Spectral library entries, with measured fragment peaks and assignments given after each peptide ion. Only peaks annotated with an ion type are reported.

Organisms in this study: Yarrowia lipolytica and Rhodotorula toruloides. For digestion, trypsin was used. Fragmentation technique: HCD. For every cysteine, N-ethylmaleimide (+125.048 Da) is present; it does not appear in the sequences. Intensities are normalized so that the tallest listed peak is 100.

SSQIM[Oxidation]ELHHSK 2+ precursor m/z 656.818
147.075   9 a_2 | 157.059   7 b_2-H2O |
216.096   12 int(SQ) | 234.142   24 y_2 |
275.123   8 int(HH) | 303.129   34 b_3 |
353.191   11 y_3-H2O | 371.201   35 y_3 |
388.215   12 a_4 | 416.213   14 b_4 |
505.754   19 y_8++ | 508.260   34 y_4 |
560.778   17 y_9-H2O++ | 561.272   23 y_9-NH3++ |
569.786   20 y_9++ | 613.308   11 y_10++ |
624.818   100 precursor-CH4SO++ | 647.810   57 precursor-H2O++ |
750.388   27 y_6 | 833.423   35 y_7-CH4SO |
897.425   58 y_7 | 942.427   14 b_8 |
946.506   20 y_8-CH4SO | 1010.506   41 y_8
Confidence: 0.99

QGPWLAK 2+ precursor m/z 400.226
129.101   32 y_1-H2O | 130.085   24 y_1-NH3 |
147.112   51 y_1 | 158.091   4 a_2 |
159.091   4 imm W | 168.076   12 b_2-H2O |
169.059   7 b_2-NH3 | 186.086   4 b_2 |
200.138   9 y_2-H2O | 201.124   3 y_2-NH3 |
218.149   65 y_2 | 256.143   10 int(PW-CO) |
265.128   2 b_3-H2O | 266.112   12 b_3-NH3 |
284.138   24 int(PW) | 307.685   30 y_5++ |
331.232   62 y_3 | 336.197   2 y_6++ |
341.160   4 int(GPW) | 391.220   100 precursor-H2O++ |
391.716   8 precursor-NH3++ | 397.222   9 int(PWL) |
451.207   15 b_4-H2O | 452.191   28 b_4-NH3 |
468.261   4 int(PWLA) | 517.312   21 y_4 |
564.292   24 b_5-H2O | 565.280   3 b_5-NH3 |
614.365   19 y_5 | 635.329   16 b_6-H2O |
653.346   3 b_6 | 671.387   11 y_6
Confidence: 0.99

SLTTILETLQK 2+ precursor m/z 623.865
129.101   2 y_1-H2O | 130.085   3 y_1-NH3 |
147.112   6 y_1 | 173.127   66 a_2 |
175.106   4 int(TT-CO) | 185.091   8 int(TT-H2O) |
187.143   3 int(LT-CO) | 201.122   32 b_2 |
203.102   7 int(TT) | 215.138   4 int(LT) |
258.144   6 y_2-NH3 | 275.170   7 y_2 |
284.159   6 b_3-H2O | 298.175   8 int(LTT-H2O) |
302.170   13 b_3 | 316.186   2 int(LTT) |
326.171   2 int(LET-H2O) | 344.180   2 int(LET) |
385.207   28 b_4-H2O | 388.254   5 y_3 |
403.218   6 b_4 | 422.761   3 y_7++ |
429.269   2 int(LTTI) | 488.307   4 a_5 |
489.302   17 y_4 | 498.291   15 b_5-H2O |
514.802   10 y_9-H2O++ | 516.302   4 b_5 |
523.807   4 y_9++ | 571.344   2 y_10-H2O++ |
600.334   3 y_5-H2O | 611.375   4 b_6-H2O |
614.859   26 precursor-H2O++ | 618.345   31 y_5 |
713.418   2 y_6-H2O | 731.429   100 y_6 |
841.467   2 b_8-H2O | 844.513   45 y_7 |
927.544   2 y_8-H2O | 945.559   49 y_8 |
954.543   2 b_9-H2O | 1028.597   4 y_9-H2O |
1046.606   75 y_9
Confidence: 0.99

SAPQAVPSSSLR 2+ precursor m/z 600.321
131.081   3 a_2 | 159.076   2 b_2 |
175.118   2 y_1 | 198.123   4 int(PQ-CO) |
226.118   27 int(PQ) | 297.155   21 int(APQ) |
323.679   2 y_6++ | 366.176   3 b_4-H2O |
384.186   1 b_4 | 396.224   21 int(PQAV) |
427.229   1 a_5 | 437.214   7 b_5-H2O |
438.197   1 b_5-NH3 | 455.225   5 b_5 |
463.756   2 y_9-H2O++ | 512.774   13 y_10-NH3++ |
521.288   100 y_10++ | 536.281   4 b_6-H2O |
549.296   1 y_5 | 554.291   4 b_6 |
628.336   1 y_6-H2O | 629.324   1 y_6-NH3 |
646.351   97 y_6 | 745.418   21 y_7 |
816.455   41 y_8 | 944.513   9 y_9 |
1041.567   6 y_10
Confidence: 0.99

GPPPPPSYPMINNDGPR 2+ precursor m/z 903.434
127.085   17 a_2 | 155.080   21 b_2 |
167.117   2 int(PP-CO) | 195.112   3 int(PP) |
252.133   15 b_3 | 329.192   13 y_3 |
349.186   10 b_4 | 445.204   2 int(PPSY) |
729.344   29 y_13++ | 777.870   28 y_14++ |
793.381   2 b_8 | 826.396   100 y_15++ |
874.922   6 y_16++ | 894.920   3 precursor-NH3++ |
1013.483   9 y_9 | 1176.546   3 y_10 |
1263.580   3 y_11 | 1360.627   10 y_12 |
1457.676   31 y_13 | 1554.731   39 y_14 |
1651.787   18 y_15
Confidence: 0.99